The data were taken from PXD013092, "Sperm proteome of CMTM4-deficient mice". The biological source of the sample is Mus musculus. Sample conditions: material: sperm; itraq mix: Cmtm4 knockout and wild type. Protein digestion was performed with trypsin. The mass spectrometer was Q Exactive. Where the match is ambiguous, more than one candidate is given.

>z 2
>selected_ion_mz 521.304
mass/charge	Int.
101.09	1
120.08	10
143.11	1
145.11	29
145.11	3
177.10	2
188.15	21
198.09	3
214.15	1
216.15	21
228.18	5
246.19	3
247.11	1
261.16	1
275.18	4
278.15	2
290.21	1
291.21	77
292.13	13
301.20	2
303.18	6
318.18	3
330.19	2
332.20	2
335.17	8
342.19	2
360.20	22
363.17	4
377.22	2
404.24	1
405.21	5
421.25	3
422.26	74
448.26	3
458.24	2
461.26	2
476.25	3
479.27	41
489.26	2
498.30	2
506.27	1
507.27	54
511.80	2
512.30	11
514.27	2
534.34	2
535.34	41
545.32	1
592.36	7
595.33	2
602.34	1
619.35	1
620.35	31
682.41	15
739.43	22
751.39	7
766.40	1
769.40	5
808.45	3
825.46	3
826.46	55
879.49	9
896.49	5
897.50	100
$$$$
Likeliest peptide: (itraq4)-ASGFLMK(itraq4), 0.99
Modified residues: an iTRAQ 4-plex tag on the N-terminus and an iTRAQ 4-plex tag on K7
Elemental formula: C42[13C]6H80N10[15N]2O11S
Intensity explained: 75%
Protein match: Phosphoglycerate kinase 2 (Pgk2, P09041)
Protein positions: 185-191
Organism: Mus musculus
Measured neutral mass: 1040.593 Da
Residues the ladder does not order: none
Interpreted peaks: imm(F) = 120.08 | intact tag = 145.11 | a(1) = 188.15 | b(1) = 216.15 | int. FL = 261.16 | a(2) = 275.18 | y(1) = 291.21 | int. SGF = 292.13 | b(2) = 303.18 | int. GFL = 318.18 | a(3) = 332.20 | b(3)-H2O = 342.19 | b(3) = 360.20 | y(2)-H2O = 404.24 | int. SGFL = 405.21 | y(2) = 422.26 | a(4) = 479.27 | b(4)-H2O = 489.26 | b(4) = 507.27 | precursor-H2O^2 = 512.30 | y(3) = 535.34 | a(5) = 592.36 | b(5)-H2O = 602.34 | b(5) = 620.35 | y(4) = 682.41 | y(5) = 739.43 | b(6) = 751.39 | y(6)-H2O = 808.45 | y(6) = 826.46